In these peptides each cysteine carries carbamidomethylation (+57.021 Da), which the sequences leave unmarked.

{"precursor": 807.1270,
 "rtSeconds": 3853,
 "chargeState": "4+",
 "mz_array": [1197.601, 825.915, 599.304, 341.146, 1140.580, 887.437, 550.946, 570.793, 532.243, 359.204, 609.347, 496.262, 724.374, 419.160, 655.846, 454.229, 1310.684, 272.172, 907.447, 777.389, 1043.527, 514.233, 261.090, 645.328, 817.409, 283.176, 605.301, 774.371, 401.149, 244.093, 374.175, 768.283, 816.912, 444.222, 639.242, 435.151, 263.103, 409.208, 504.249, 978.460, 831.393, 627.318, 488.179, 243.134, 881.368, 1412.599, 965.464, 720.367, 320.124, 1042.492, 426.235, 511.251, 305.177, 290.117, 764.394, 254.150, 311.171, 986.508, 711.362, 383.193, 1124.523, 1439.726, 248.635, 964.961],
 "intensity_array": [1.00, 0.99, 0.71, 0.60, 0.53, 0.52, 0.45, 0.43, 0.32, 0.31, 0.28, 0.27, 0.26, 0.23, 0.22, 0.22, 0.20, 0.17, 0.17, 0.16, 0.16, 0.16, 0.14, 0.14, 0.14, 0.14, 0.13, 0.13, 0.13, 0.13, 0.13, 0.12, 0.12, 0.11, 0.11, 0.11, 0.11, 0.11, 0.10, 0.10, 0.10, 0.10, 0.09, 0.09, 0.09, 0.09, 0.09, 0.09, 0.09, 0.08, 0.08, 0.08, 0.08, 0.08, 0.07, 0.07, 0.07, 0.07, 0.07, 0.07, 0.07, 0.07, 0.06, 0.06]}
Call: SAMELLEGFGDFDYPNEIGPGVYDIHSPR
Estimated confidence: 99%
Chemical formula: C145H209N35O47S
Calculated mass: 3224.4761 Da
Precursor error: +0.9 ppm
Bond coverage: 23 of 28
Taxon: Cupriavidus necator
Observed mass: 3224.479 Da
Residues whose order the peaks leave open: S1-M3, G10-F12, P28-R29
Explained peaks: int. EL at 243.13, int. NE at 244.09, y4++ at 248.64, int. PGV at 254.15, int. ME at 261.09, int. DF at 263.10, y2 at 272.17, b3 at 290.12, y5++ at 305.18, int. GPGV at 311.17, int. FGD at 320.12, int. PNE at 341.15, y3 at 359.20, int. MEL at 374.18, b4-H2O at 401.15, b4 at 419.16, int. GDFD at 435.15, y7++ at 444.22, int. PNEI at 454.23, y4 at 496.26, a5 at 504.25, int. PNEIG at 511.25, b5-H2O at 514.23, b5 at 532.24, y15+++ at 550.95, y10++ at 570.79, y11++ at 599.30, y16+++ at 605.30, y5 at 609.35, b6-H2O at 627.32, b6 at 645.33, y12++ at 655.85, y13-H2O++ at 711.36, y13++ at 720.37, y6 at 724.37, b7 at 774.37, y14++ at 777.39, y15-H2O++ at 816.91, y15-NH3++ at 817.41, y15++ at 825.92, b8 at 831.39, y7 at 887.44, y16++ at 907.45, y17++ at 964.96, y17++ isotope at 965.46, b9 at 978.46, y8 at 986.51, y9 at 1043.53, y20++ at 1124.52, y10 at 1140.58, y11 at 1197.60, y12 at 1310.68, b13 at 1412.60, y13 at 1439.73

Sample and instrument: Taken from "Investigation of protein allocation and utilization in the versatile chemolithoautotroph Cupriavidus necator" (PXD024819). The sample comes from Cupriavidus necator H16. The digesting enzyme was trypsin. MS instrument: Q Exactive HF | fragmentation: HCD.